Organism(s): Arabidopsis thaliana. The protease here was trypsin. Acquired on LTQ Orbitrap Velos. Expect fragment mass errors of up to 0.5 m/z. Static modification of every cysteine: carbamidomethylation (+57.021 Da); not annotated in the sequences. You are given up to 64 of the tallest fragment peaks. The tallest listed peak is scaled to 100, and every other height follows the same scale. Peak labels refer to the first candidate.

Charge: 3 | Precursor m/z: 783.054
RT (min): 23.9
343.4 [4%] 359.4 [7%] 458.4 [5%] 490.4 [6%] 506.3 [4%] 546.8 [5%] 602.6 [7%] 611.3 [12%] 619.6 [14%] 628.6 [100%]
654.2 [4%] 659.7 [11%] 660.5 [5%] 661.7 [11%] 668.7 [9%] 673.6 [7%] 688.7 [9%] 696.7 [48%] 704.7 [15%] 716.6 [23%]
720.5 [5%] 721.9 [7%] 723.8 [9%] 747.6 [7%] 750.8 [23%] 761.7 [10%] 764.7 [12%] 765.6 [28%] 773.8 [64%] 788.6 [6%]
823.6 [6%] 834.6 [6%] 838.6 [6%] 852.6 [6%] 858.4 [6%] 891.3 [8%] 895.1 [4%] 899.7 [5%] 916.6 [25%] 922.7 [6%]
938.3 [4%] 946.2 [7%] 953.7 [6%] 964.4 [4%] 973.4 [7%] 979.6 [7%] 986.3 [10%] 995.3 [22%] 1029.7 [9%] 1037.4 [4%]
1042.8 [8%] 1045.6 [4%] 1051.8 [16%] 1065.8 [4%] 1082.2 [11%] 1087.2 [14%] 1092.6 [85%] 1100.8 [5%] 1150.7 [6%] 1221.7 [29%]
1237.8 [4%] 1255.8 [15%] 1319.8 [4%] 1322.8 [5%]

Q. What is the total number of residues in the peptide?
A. 22 amino acid residues.

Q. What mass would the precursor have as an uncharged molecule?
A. The expression (m/z − 1.00728) × 3 evaluates to 2346.140 Da.

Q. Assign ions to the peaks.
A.
* 359.4 = y3
* 490.4 = b10^2
* 546.8 = b11^2
* 619.6 = y11-18^2
* 628.6 = y11^2
* 659.7 = b13^2
* 673.6 = y6
* 704.7 = y13-18^2
* 716.6 = b14^2
* 788.6 = y7
* 895.1 = b17^2
* 916.6 = y8
* 979.6 = b10
* 986.3 = b19-18^2
* 995.3 = b19^2
* 1029.7 = y9
* 1051.8 = b20^2
* 1082.2 = y20^2
* 1087.2 = b21^2
* 1092.6 = b11
* 1255.8 = y11

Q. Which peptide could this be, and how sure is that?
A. ALPGHSDEDGLPELQDNTVLAR [almost certain, 99%]

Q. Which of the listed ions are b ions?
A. b10, b11, b13, b14, b17, b19, b20 and b21.

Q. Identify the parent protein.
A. Exocyst complex component EXO84C (EXO84C, Q9SY60), residues 439 to 460; number of other genes with the same peptide: 2.